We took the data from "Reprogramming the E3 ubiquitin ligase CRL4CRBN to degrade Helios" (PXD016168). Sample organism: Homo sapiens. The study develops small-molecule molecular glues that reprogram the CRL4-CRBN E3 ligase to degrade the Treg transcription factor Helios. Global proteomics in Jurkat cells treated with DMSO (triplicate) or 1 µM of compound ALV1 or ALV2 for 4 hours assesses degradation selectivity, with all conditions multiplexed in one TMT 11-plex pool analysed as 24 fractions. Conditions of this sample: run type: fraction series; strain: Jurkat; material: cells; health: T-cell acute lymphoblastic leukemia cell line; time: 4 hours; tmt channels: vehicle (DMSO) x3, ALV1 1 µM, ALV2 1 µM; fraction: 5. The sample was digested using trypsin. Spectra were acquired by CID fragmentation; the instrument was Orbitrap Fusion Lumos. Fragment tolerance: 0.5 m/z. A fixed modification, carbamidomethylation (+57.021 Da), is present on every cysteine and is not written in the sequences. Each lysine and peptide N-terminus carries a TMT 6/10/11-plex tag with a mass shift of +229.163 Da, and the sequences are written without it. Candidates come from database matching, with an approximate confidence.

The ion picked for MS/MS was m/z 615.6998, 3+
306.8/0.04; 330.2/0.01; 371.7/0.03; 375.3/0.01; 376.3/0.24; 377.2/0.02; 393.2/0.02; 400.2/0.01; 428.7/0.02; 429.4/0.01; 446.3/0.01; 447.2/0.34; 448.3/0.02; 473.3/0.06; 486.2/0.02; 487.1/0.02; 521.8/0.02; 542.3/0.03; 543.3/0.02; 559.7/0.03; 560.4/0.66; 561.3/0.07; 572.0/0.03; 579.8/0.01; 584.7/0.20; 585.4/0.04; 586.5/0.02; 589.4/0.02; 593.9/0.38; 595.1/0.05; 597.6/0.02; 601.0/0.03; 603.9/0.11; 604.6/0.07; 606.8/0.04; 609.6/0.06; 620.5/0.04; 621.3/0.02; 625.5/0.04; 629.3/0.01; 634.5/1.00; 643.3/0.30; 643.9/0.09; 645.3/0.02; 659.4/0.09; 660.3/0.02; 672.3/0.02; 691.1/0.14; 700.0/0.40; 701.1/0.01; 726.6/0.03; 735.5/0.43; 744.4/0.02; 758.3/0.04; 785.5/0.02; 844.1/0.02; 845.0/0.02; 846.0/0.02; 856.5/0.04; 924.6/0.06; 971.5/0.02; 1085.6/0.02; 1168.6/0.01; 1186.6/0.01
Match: GISQGLADNTVIAK
Certainty: 99%
Other possibilities: nothing close
PTMs: only the fixed ones
Formula: C75[13C]8H143N19[15N]2O25
Calculated mass: 1844.0773 Da
Mass error: +0.1 ppm
Matched intensity: 77%
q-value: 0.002
Protein: Threonine--tRNA ligase 1, cytoplasmic (TARS1, P26639)
Order not fixed by the main ion series: G1-I2, S3-G5, A7-D8
Ions assigned: 376.3 is y1, 377.2 is y1 isotope, 400.2 is b2, 447.2 is y2, 448.3 is y2 isotope, 560.4 is y3, 561.3 is y3 isotope, 584.7 is b10-18^2+, 593.9 is b10^2+, 606.8 is y10-18^2+, 634.5 is b11-18^2+, 643.3 is b11^2+, 659.4 is y4, 660.3 is y4 isotope, 672.3 is b5, 691.1 is b12-18^2+, 700.0 is b12^2+, 735.5 is b13^2+, 785.5 is b6, 971.5 is b8, 1085.6 is b9